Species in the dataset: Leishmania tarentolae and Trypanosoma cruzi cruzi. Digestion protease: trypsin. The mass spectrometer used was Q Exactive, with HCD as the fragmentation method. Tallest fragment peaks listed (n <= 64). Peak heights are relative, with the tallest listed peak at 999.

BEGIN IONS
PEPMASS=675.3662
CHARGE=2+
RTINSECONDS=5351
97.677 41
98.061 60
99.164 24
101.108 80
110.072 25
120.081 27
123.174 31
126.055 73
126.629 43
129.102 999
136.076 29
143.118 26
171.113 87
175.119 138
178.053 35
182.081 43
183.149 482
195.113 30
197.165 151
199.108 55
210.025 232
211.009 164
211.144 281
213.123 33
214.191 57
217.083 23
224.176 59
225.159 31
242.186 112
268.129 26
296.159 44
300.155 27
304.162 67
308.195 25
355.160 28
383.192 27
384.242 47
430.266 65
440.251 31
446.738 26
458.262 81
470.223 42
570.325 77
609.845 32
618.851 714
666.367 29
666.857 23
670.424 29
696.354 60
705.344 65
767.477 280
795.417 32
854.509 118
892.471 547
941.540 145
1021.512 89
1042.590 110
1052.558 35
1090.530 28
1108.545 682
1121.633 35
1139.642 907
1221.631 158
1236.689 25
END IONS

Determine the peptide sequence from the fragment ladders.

Neutral mass 1348.718 Da (precursor m/z 675.3662, 2+).

The y-ion series, read from the C-terminus, with a start of 19.018 (water plus a proton):
y1 175.119: +156.101 = R
y ion 696.354: +521.235 = an unresolved gap
y ion 795.417: +99.063 = V
y ion 892.471: +97.054 = P
y ion 1021.512: +129.041 = E
y ion 1108.545: +87.033 = S
y ion 1221.631: +113.086 = L/I
From the last y ion up to MH+: 128.09 = K

b ladder, starting at 1.007 for a proton, read from the N-terminus:
b2 242.186: +241.179 = possibly K + L/I
b4 458.262: +216.076 = possibly D + T, or E + S

Together the steps give KLSEPV<gap 521.235>R, with each open stretch written as its mass. L stands for leucine or isoleucine, which have the same mass.

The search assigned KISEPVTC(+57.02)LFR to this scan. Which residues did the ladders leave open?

Gap 521.235 -> TC(+57.02)LF (521.231)
Its calculated mass is 1348.717 Da, and the precursor gives 1348.718.

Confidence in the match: 99%
Identified fragments:
101.108: a1
120.081: imm F
175.119: y1
214.191: a2
224.176: b2-H2O
225.159: b2-NH3
242.186: b2
430.266: a4
440.251: b4-H2O
446.738: y7++
458.262: b4
666.367: precursor-H2O++
666.857: precursor-NH3++
696.354: y5
795.417: y6
892.471: y7
1021.512: y8
1090.530: y9-H2O
1108.545: y9
1221.631: y10
Likely interfering peptide: LPPTSSPPLTLAR, charge 2, m/z 675.39; its peaks: b2 211.144, b3 308.195, y6 670.424, y7 767.477, y8 854.509, y9 941.540, y10 1042.590, y11 1139.642, y12 1236.689